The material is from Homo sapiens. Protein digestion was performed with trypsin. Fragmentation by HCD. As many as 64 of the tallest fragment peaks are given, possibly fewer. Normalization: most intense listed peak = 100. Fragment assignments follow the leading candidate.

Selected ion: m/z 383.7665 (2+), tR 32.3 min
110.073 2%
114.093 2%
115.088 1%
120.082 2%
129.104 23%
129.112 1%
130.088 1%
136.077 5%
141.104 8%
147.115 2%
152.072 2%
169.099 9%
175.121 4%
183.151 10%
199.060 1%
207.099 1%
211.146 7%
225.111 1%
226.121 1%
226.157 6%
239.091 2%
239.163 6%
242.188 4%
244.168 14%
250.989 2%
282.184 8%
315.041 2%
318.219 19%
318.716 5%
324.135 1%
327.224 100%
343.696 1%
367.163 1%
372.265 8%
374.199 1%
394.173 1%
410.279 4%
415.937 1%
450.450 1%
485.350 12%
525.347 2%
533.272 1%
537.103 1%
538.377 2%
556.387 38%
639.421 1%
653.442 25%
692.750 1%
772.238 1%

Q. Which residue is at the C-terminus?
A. Lysine, written K.

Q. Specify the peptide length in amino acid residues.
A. Length: 7 residues.

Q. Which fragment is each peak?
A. 147.115: y1, 244.168: y2, 372.265: y3, 485.350: y4, 556.387: y5, 653.442: y6, 327.224: y6^2, 211.146: b2, 282.184: b3, 129.104: y1-H2O, 130.088: y1-NH3, 226.157: y2-H2O, 183.151: a2, 141.104: internal PA-CO, 169.099: internal PA, 242.188: internal IK, 410.279: internal PAIK

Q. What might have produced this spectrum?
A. LPAIKPK
Est. probability: 99%